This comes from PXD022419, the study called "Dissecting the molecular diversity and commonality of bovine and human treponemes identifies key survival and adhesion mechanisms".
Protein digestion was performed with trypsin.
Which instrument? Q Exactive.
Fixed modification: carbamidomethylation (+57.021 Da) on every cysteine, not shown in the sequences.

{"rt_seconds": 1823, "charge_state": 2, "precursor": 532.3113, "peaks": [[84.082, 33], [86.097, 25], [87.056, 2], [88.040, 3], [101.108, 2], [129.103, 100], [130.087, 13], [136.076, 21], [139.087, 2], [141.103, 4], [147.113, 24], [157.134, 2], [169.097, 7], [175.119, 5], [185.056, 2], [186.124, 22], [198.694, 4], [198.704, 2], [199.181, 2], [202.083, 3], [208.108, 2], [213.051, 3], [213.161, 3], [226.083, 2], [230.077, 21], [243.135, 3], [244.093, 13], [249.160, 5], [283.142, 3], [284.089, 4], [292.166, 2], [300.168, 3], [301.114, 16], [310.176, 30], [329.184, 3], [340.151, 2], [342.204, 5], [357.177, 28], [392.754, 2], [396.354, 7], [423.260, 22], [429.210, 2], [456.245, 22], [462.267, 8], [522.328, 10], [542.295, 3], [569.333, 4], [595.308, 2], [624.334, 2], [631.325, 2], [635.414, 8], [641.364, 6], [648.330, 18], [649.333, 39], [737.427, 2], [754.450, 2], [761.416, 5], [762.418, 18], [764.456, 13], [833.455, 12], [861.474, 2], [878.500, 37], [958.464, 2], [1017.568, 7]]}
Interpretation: GKNELVLYK, 0.99
Elemental formula: C49H82N12O14
Calculated mass: 1062.6073 Da
Error: +0.7 ppm
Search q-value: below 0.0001
Observed mass: 1062.608 Da
Ions assigned: 147.113 y1, 310.176 y2, 423.260 y3, 522.328 y4, 635.414 y5, 764.456 y6, 878.500 y7, 186.124 b2, 300.168 b3, 429.210 b4, 542.295 b5, 641.364 b6, 754.450 b7, 129.103 y1-H2O, 130.087 y1-NH3, 292.166 y2-H2O, 861.474 y7-NH3, 169.097 b2-NH3, 283.142 b3-NH3, 624.334 b6-NH3, 737.427 b7-NH3, 342.204 ELV internal, 357.177 NEL internal, 456.245 NELV internal, 84.082 K-NH3 immonium, 86.097 L/I immonium, 87.056 N immonium, 101.108 K immonium, 136.076 Y immonium
Probable second peptide in the scan: NDAIGESISR (2+), giving 175.119 y1, 230.077 b2, 301.114 b3, 462.267 y4, 648.330 y6, 761.416 y7